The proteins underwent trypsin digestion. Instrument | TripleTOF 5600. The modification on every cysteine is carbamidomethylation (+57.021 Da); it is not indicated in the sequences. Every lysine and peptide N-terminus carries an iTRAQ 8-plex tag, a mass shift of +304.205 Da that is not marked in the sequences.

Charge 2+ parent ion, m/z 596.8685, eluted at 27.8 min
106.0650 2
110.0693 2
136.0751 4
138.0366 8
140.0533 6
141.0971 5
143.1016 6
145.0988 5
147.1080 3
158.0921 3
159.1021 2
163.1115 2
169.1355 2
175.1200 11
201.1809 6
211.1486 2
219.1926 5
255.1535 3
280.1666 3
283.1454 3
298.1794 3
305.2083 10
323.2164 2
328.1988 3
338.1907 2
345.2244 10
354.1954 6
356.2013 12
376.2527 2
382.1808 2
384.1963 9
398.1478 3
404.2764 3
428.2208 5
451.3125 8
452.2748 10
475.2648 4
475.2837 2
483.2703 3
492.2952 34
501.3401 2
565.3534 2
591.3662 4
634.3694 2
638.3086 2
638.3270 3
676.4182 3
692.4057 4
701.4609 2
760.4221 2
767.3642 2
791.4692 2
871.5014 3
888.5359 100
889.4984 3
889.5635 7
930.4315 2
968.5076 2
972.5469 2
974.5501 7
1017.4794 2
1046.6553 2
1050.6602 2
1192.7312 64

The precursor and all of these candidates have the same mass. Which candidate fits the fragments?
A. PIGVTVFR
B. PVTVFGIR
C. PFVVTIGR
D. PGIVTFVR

B.

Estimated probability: 99%
Ions assigned:
| m/z | ion |
|---|---|
| 175.1200 | y1 |
| 345.2244 | y3 |
| 492.2952 | y4 |
| 591.3662 | y5 |
| 692.4057 | y6 |
| 791.4692 | y7 |
| 501.3401 | b2 |
| 701.4609 | b4 |
| 158.0921 | y1-NH3 |
| 328.1988 | y3-NH3 |
| 475.2648 | y4-NH3 |
| 338.1907 | y6-NH3++ |